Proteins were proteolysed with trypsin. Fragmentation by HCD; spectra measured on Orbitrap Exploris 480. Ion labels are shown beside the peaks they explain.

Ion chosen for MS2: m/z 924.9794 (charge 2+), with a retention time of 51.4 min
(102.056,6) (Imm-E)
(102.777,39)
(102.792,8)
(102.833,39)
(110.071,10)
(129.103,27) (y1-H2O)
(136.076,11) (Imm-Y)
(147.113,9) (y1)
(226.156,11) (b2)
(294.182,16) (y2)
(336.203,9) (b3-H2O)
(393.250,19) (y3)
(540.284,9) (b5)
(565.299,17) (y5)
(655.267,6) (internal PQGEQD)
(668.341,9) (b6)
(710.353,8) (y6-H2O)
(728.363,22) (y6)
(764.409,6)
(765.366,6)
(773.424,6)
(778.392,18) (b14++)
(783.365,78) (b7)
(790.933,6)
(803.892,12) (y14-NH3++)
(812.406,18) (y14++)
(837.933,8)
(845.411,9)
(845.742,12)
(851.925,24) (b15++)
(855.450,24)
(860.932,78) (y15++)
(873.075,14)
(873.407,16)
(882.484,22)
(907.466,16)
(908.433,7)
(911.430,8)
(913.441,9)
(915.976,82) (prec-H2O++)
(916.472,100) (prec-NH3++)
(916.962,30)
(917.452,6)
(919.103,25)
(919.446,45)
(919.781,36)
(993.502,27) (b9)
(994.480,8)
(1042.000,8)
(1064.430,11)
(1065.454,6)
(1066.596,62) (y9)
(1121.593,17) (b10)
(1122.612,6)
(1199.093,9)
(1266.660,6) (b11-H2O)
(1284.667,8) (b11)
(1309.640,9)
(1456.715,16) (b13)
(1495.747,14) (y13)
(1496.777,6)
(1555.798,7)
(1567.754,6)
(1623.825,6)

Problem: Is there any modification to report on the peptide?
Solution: No modification to report.

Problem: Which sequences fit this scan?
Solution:
  KPQGEQDPIKYGDVFK, 0.99

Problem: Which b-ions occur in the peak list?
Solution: b2, b5, b6, b7, b9, b10, b11, b13, b14 and b15.